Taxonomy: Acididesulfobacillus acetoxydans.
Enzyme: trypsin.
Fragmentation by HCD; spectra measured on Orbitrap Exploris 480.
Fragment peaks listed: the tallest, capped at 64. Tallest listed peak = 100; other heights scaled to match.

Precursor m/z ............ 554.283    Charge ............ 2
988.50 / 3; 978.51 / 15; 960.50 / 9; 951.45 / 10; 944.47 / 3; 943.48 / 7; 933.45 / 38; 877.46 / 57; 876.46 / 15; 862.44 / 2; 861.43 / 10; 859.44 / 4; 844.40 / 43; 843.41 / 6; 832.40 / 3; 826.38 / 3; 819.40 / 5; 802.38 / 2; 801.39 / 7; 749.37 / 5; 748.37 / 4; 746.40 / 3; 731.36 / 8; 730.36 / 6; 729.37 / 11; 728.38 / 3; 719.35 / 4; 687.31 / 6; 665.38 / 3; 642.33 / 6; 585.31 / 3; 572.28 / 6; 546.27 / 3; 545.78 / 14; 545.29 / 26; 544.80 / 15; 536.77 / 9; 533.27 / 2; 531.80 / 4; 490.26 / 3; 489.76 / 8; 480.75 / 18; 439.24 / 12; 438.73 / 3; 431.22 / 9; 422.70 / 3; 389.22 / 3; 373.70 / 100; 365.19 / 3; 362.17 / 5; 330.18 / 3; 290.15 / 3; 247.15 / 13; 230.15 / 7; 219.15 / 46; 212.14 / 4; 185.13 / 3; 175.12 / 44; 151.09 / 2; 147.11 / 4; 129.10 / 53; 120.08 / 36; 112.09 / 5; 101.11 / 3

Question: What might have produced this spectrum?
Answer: FVDSGGRVDR - near certain

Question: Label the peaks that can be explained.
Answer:
373.70  y7 2+
219.15  a2
175.12  y1
844.40  y8-NH3
933.45  b9
120.08  imm F
545.29  prec-H2O 2+
480.75  y9 2+
545.78  prec-NH3 2+
247.15  b2
729.37  y7-NH3
861.43  y8
960.50  y9
431.22  y8 2+
943.48  y9-NH3
801.39  b8-NH3
843.41  y8-H2O
642.33  y6-NH3
362.17  b3
112.09  imm R-NH3
719.35  b7
422.70  y8-NH3 2+
330.18  y6 2+
728.38  y7-H2O
585.31  y5-NH3
365.19  y7-NH3 2+
389.22  y3
746.40  y7
290.15  y2

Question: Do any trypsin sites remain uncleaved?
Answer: 1 missed: after R7.

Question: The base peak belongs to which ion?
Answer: m/z 373.70 is y7 2+: the last 7 residues (SGGRVDR), charge 2+.

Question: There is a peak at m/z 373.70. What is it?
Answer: The m/z 373.70 peak is y7 2+, meaning the last 7 residues (SGGRVDR), charge 2+.

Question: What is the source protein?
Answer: Large ribosomal subunit protein bL31 (rpmE, A0A8S0W1R1), residues 49 to 58.